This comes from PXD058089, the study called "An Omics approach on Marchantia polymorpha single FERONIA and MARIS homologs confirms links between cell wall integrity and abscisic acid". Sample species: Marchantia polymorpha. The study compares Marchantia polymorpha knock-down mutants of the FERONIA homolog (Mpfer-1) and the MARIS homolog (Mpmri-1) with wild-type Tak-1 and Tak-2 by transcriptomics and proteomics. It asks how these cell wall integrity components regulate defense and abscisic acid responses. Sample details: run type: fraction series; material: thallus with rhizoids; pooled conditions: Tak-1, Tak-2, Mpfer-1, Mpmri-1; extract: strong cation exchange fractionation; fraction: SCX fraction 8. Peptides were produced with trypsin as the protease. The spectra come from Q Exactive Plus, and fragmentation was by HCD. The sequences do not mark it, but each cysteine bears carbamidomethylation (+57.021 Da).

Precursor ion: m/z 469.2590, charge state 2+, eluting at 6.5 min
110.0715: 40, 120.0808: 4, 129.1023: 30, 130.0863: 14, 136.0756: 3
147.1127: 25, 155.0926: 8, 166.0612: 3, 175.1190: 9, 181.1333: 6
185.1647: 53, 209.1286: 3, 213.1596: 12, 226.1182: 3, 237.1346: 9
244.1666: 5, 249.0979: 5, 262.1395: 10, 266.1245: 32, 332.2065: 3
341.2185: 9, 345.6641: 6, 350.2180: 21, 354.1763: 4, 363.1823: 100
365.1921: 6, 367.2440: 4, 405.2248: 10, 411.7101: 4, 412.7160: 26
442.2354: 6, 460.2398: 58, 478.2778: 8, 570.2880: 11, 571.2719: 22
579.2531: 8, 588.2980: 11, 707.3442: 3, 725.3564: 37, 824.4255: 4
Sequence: IVHQPTDK - confident, 99%
Modified residues: none; Chemical formula: C41H68N12O13; Calculated mass: 936.5029 Da; Mass error: +0.6 ppm; Explained intensity: 70%; Cleavages seen: 6 of 7; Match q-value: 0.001; Protein: Ribulose bisphosphate carboxylase small subunit, chloroplastic (RBCS, A0A176WD83); Location: 175-182; Taxon: Marchantia polymorpha; Specificity: one end was not made by the enzyme; Order taken from the database: P5-T6
What each peak is: y1 +K 147.1127 | y2 +D 262.1395 | y4 +PT 460.2398 | y5 +Q 588.2980 | y6 +H 725.3564 | y7 +V 824.4255 | y7++ 412.7160 | b2 +IV 213.1596 | b3 +H 350.2180 | b4 +Q 478.2778 | y1-H2O 129.1023 | y1-NH3 130.0863 | y5-H2O 570.2880 | y5-NH3 571.2719 | y6-H2O 707.3442 | y6-H2O++ 354.1763 | b3-H2O 332.2065 | a2 185.1647 | int QP 226.1182 | int VH 237.1346 | int HQ 266.1245 | int VHQ 365.1921 | imm H 110.0715